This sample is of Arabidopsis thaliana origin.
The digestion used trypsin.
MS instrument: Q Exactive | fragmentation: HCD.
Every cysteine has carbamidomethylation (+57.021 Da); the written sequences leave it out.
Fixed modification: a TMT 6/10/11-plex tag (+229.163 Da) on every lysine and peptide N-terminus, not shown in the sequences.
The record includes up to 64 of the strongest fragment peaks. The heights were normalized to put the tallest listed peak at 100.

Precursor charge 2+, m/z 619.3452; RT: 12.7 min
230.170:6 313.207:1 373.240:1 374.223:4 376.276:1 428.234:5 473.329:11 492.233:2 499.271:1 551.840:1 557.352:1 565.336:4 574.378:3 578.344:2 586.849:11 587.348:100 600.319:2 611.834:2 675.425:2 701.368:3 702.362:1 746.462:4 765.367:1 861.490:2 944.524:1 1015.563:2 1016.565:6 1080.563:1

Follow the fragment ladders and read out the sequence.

The precursor ion at m/z 619.3452 carries charge 2+, so its neutral mass is 1236.676 Da.

Stepping through the y ions from the C-terminus, beginning from water plus a proton (19.018):
y1 376.276: +357.258 = K(+229.16)
y2 473.329: +97.053 = P
y3 574.378: +101.049 = T
y4 675.425: +101.047 = T
y5 746.462: +71.037 = A
y6 861.490: +115.028 = D
Remainder from the last y ion to MH+: 376.19 = M(+15.99) with the terminal +229.16

In the b series, reading runs from the N-terminus and begins at a proton (1.007):
b2 492.233: +491.226 = tentatively D + M(+15.99), or M + M, after taking off the terminal +229.16, order unknown
b(n) 765.367: +273.134 = tentatively C(+57.02) + L/I, order unknown
Mass difference, last b ion to MH+ minus H2O: 454.31 = tentatively K(+229.16) + P, order unknown

We match the spectrum to M[+15.9949]DATTPK, calculated mass 1236.679 Da.

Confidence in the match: almost certain, 99%
Ion assignments: cleaved tag 230.170 | y1 376.276 | b2-CH4SO 428.234 | y2 473.329 | b2 492.233 | b3-CH4SO 499.271 | y3-NH3 557.352 | y3 574.378 | parent-CH4SO++ 587.348 | b4-CH4SO 600.319 | y4 675.425 | b5-CH4SO 701.368 | y5 746.462 | b5 765.367 | y6 861.490